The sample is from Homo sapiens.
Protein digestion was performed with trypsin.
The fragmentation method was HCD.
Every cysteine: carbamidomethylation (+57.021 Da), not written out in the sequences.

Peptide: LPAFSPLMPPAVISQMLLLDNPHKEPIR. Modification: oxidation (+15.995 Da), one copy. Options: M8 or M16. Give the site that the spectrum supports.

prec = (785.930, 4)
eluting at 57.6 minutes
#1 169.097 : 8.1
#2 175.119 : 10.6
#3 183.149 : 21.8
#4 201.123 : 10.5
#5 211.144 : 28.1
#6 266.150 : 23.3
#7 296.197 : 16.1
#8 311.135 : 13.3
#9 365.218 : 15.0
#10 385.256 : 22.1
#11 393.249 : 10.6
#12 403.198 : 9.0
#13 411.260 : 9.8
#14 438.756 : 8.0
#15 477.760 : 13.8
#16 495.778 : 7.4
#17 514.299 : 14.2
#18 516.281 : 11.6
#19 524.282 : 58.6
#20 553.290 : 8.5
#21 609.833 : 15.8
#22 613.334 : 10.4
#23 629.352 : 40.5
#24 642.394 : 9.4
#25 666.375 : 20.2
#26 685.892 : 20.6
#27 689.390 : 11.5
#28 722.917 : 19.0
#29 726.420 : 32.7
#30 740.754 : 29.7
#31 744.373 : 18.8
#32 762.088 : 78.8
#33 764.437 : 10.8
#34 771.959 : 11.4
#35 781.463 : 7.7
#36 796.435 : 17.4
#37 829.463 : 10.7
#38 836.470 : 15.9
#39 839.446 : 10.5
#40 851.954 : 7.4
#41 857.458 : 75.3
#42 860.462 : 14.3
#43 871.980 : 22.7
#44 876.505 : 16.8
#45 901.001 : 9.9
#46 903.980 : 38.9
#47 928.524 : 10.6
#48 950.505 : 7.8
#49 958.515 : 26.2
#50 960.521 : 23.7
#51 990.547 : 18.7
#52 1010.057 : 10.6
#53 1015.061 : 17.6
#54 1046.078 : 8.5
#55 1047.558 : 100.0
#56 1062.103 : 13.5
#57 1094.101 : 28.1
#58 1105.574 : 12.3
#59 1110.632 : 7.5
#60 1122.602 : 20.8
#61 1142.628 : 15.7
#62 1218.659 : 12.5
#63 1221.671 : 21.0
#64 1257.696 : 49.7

Fits M16, not M8: y20^3 at 762.088, b8 at 857.458 and y15^2 at 903.980. The modification is assigned to M16: LPAFSPLMPPAVISQM(+15.99)LLLDNPHKEPIR.

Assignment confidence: 0.99
Peak assignments:
y1 +R: 175.119
y3 +PI: 385.256
y4 +E: 514.299
y5 +K: 642.394
y7 +PH: 876.505
y7^2: 438.756
y8 +N: 990.547
y8^2: 495.778
y9 +D: 1105.574
y9^2: 553.290
y10 +L: 1218.659
y10^2: 609.833
y11^2 +L: 666.375
y12^2 +L: 722.917
y13^2 +M(+15.99): 796.435
y14^2 +Q: 860.462
y15^2 +S: 903.980
y16^2 +I: 960.521
y17^2 +V: 1010.057
y19^2 +PA: 1094.101
y20^2 +P: 1142.628
y20^3: 762.088
b2 +LP: 211.144
b5 +AFS: 516.281
b6 +P: 613.334
b7 +L: 726.420
b8 +M: 857.458
b11 +PPA: 1122.602
b12 +V: 1221.671
y13-CH4SO^2: 764.437
y14-NH3^2: 851.954
y15-CH4SO^2: 871.980
y16-CH4SO^2: 928.524
y19-CH4SO^2: 1062.103
y20-CH4SO^2: 1110.632
b8-H2O: 839.446
a2: 183.149
a8: 829.463
int(PA): 169.097
int(IS): 201.123
int(PPA): 266.150
int(PPAV): 365.218
int(PAFS): 403.198